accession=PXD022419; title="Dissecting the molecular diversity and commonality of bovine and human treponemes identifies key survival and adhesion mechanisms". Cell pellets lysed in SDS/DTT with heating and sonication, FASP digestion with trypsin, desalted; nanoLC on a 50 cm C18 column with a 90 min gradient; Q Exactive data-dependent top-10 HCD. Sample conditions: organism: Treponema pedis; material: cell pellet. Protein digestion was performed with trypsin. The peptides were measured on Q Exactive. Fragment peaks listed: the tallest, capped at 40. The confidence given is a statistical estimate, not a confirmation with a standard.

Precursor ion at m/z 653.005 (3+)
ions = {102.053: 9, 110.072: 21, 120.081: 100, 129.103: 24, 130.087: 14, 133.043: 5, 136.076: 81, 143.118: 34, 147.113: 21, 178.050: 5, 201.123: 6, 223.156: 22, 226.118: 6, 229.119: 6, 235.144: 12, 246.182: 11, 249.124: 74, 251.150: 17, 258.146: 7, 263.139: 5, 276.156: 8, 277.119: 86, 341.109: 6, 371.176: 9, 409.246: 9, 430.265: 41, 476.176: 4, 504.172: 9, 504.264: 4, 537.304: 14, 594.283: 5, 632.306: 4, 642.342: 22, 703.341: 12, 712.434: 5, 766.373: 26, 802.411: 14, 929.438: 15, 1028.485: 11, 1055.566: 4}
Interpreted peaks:
| m/z | ion |
|---|---|
| 147.113 | y1 +K |
| 246.182 | y2 +V |
| 430.265 | y4 +PS |
| 642.342 | y6 +PD |
| 632.306 | b6 |
| 703.341 | b7 +A |
| 802.411 | b8 +V |
| 129.103 | y1-18 |
| 130.087 | y1-17 |
| 120.081 | b3-18^2 |
| 102.053 | immonium E |
Best hit: KAGM(+15.99)EVAVIDGVEPDPSVK
Estimated confidence: probable
Formula: C84H141N21O30S | Calculated monoisotopic mass: 1955.9874 Da | Intensity explained: 34% | Backbone bonds with an ion: 7 of 18 | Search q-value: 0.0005 | Protein match: Iron-containing alcohol dehydrogenase (TPE_0336, S5ZJU8) | Precursor neutral mass: 1955.993 Da